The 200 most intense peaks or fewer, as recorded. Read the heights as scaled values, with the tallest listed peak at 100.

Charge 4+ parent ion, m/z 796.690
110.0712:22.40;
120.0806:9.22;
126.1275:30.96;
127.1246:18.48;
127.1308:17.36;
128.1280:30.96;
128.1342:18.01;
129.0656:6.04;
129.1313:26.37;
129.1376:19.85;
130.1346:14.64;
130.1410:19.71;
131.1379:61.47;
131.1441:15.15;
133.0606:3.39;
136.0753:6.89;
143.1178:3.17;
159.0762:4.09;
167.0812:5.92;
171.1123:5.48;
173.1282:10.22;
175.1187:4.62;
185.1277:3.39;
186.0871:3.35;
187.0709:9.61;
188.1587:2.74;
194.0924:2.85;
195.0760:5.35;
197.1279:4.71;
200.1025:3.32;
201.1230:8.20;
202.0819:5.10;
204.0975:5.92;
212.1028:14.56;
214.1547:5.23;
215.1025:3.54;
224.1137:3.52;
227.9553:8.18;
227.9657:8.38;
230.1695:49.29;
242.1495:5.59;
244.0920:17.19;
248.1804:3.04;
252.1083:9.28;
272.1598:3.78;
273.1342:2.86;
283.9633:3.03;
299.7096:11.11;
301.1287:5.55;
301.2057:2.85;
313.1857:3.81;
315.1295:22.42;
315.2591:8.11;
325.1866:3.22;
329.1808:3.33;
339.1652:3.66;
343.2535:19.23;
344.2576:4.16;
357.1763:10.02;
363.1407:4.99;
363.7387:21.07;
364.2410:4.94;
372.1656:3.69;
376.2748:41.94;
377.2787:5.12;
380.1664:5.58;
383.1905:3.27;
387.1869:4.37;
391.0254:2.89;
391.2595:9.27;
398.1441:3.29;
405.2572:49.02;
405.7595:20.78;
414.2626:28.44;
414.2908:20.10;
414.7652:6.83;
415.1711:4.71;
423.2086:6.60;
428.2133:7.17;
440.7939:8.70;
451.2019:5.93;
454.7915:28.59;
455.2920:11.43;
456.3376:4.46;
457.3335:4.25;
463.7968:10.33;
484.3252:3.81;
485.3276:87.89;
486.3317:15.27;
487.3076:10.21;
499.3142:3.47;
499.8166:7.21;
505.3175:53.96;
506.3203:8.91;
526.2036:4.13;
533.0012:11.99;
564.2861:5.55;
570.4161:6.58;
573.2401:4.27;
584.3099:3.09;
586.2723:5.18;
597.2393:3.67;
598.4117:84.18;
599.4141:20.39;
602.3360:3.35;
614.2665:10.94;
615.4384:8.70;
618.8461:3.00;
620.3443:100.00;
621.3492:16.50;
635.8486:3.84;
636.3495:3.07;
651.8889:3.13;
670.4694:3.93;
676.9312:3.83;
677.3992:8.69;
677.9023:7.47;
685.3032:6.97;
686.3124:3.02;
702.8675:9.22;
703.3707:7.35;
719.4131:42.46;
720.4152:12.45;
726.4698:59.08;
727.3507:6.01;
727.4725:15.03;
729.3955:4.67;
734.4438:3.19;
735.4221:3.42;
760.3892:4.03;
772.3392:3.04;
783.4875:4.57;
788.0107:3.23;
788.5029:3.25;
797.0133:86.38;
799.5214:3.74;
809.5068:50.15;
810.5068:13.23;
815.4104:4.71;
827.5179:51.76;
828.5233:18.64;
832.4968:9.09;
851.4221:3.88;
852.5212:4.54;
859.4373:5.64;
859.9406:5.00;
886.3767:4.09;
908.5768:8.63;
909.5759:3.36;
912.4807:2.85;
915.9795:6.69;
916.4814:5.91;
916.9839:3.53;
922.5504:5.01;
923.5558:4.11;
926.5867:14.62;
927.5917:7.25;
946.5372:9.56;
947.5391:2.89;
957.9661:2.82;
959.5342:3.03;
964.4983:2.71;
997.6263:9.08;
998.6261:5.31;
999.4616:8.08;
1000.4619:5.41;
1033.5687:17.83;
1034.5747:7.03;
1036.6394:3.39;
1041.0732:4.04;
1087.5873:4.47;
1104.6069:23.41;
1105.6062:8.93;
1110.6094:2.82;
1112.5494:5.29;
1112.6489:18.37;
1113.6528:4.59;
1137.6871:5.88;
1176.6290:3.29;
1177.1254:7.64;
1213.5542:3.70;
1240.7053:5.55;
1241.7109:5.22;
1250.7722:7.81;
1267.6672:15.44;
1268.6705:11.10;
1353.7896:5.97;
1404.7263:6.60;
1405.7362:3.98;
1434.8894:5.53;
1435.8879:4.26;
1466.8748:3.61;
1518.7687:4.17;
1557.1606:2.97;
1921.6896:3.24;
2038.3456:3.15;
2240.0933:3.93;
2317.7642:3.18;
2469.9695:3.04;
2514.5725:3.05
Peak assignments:
| m/z | ion |
|---|---|
| 376.2748 | y1 |
| 505.3175 | y2 |
| 620.3443 | y3 |
| 719.4131 | y4 |
| 832.4968 | y5 |
| 946.5372 | y6 |
| 1033.5687 | y7 |
| 1104.6069 | y8 |
| 1267.6672 | y9 |
| 1404.7263 | y10 |
| 702.8675 | y10 2+ |
| 1518.7687 | y11 |
| 859.4373 | y13 2+ |
| 915.9795 | y14 2+ |
| 343.2535 | b1 |
| 414.2908 | b2 |
| 485.3276 | b3 |
| 598.4117 | b4 |
| 726.4698 | b5 |
| 827.5179 | b6 |
| 926.5867 | b7 |
| 997.6263 | b8 |
| 1112.6489 | b9 |
| 1240.7053 | b10 |
| 1353.7896 | b11 |
| 1466.8748 | b12 |
| 1176.6290 | b20 2+ |
| 487.3076 | y2-H2O |
| 602.3360 | y3-H2O |
| 1087.5873 | y8-NH3 |
| 815.4104 | y12-NH3 2+ |
| 809.5068 | b6-H2O |
| 908.5768 | b7-H2O |
| 1110.6094 | b19-H2O 2+ |
| 315.2591 | a1 |
| 457.3335 | a3 |
| 570.4161 | a4 |
| 799.5214 | a6 |
| 143.1178 | int. VA-CO |
| 159.0762 | int. AS |
| 171.1123 | int. VA |
| 173.1282 | int. TV-CO |
| 185.1277 | int. AL |
| 187.0709 | int. AD |
| 200.1025 | int. AQ |
| 201.1230 | int. TV |
| 202.0819 | int. SN |
| 214.1547 | int. LQ-CO |
| 215.1025 | int. VD |
| 224.1137 | int. NH-CO |
| 242.1495 | int. LQ |
| 244.0920 | int. DQ |
| 252.1083 | int. NH |
| 272.1598 | int. TVA |
| 273.1342 | int. HY-CO |
| 301.1287 | int. HY |
| 313.1857 | int. ALQ |
| 315.1295 | int. ADQ |
| 329.1808 | int. QTV |
| 357.1763 | int. DQL |
| 372.1656 | int. HYA |
| 380.1664 | int. QNH |
| 387.1869 | int. TVAD |
| 415.1711 | int. NHY |
| 428.2133 | int. ADQL |
| 451.2019 | int. AQNH |
| 110.0712 | imm(H) |
| 136.0753 | imm(Y) |
| 230.1695 | tag ion |
| 126.1275 | reporter ion |
| 127.1246 | reporter ion |
| 127.1308 | reporter ion |
| 128.1280 | reporter ion |
| 128.1342 | reporter ion |
| 129.1313 | reporter ion |
| 129.1376 | reporter ion |
| 130.1346 | reporter ion |
| 130.1410 | reporter ion |
| 131.1379 | reporter ion |
| 131.1441 | reporter ion |
| 344.2576 | b1 isotope |
| 377.2787 | y1 isotope |
| 486.3317 | b3 isotope |
| 506.3203 | y2 isotope |
| 599.4141 | b4 isotope |
| 621.3492 | y3 isotope |
| 703.3707 | y10 2+ isotope |
| 720.4152 | y4 isotope |
| 727.4725 | b5 isotope |
| 810.5068 | b6-H2O isotope |
| 828.5233 | b6 isotope |
| 859.9406 | y13 2+ isotope |
| 909.5759 | b7-H2O isotope |
| 916.4814 | y14 2+ isotope |
| 916.9839 | y14 2+ 2nd isotope |
| 927.5917 | b7 isotope |
| 947.5391 | y6 isotope |
| 998.6261 | b8 isotope |
| 1034.5747 | y7 isotope |
| 1105.6062 | y8 isotope |
| 1113.6528 | b9 isotope |
| 1177.1254 | b20 2+ isotope |
| 1241.7109 | b10 isotope |
| 1268.6705 | y9 isotope |
| 1405.7362 | y10 isotope |
Possible sequences:
  (tmt)-IAALQTVADQLIAQNHYASNLVDEK(tmt), confident
Modified residues: a TMT 6/10/11-plex tag on the N-terminus and a TMT 6/10/11-plex tag on K25; Formula: C135[13C]8H233N35[15N]2O44; Matched intensity: 70%; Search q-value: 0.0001; Protein: Spectrin alpha chain (alpha-Spec, P13395); Position in protein: 1449-1473; Species: Drosophila melanogaster; Precursor neutral mass: 3182.731 Da

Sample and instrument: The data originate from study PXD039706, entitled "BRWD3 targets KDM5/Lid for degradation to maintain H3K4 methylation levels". Sample source (organism): Drosophila melanogaster. Sample conditions: material: embryos; time: 18-24 h after egg laying; extract: anti-HA immunoprecipitation; mixed conditions: BRWD3-HA IP and Oregon-R control IP, 3 replicates each. Cleaved with trypsin. The fragmentation method was HCD, and the measurements were made on Orbitrap Fusion.